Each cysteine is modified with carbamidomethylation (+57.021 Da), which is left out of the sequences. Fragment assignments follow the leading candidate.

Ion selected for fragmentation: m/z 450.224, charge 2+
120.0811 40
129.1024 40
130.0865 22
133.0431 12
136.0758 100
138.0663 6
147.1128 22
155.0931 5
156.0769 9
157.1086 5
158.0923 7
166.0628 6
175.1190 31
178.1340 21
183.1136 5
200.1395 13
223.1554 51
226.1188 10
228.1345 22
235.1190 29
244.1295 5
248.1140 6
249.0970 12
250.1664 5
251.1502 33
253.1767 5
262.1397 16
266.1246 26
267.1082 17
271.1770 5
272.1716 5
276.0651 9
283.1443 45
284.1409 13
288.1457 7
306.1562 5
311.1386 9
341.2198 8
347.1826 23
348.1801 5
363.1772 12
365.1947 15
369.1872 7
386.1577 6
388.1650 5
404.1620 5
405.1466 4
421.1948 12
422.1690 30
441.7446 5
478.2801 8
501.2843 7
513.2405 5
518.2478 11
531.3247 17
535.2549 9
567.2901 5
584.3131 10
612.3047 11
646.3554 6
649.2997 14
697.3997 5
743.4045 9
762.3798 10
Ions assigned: 223.1554 -> a(2), 129.1024 -> y(1)-H2O, 251.1502 -> b(2), 422.1690 -> y(3), 347.1826 -> b(3)-H2O, 130.0865 -> y(1)-NH3, 147.1128 -> y(1), 262.1397 -> y(2), 365.1947 -> b(3), 649.2997 -> y(5), 133.0431 -> Imm-C(cam), 762.3798 -> y(6), 535.2549 -> y(4), 311.1386 -> b(5)-NH3^2, 478.2801 -> b(4), 341.2198 -> internal-LNL, 244.1295 -> y(2)-H2O, 388.1650 -> internal-NLC, 404.1620 -> y(3)-H2O, 405.1466 -> y(3)-NH3
Top candidate: HLNLCDK
ID confidence: confident
Also possible: none close
PTMs: only the fixed ones | Molecular formula: C37H62N12O12S | Explained intensity: 36% | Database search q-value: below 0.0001 | Protein: Chaperone protein ClpB (clpB, B4EUX6) | Position in protein: 90-96 | Precursor neutral mass: 898.433 Da | Order taken from the database: none

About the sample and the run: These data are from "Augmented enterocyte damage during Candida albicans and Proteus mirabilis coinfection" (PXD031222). The study covers Candida albicans and Proteus mirabilis HI4320. Conditions of this sample: strain: HI4320; medium: KBM cell culture medium; treatment: none (unconditioned medium); time: 5 h. Enzymatic digestion was performed using trypsin. The spectra were recorded on Q Exactive HF.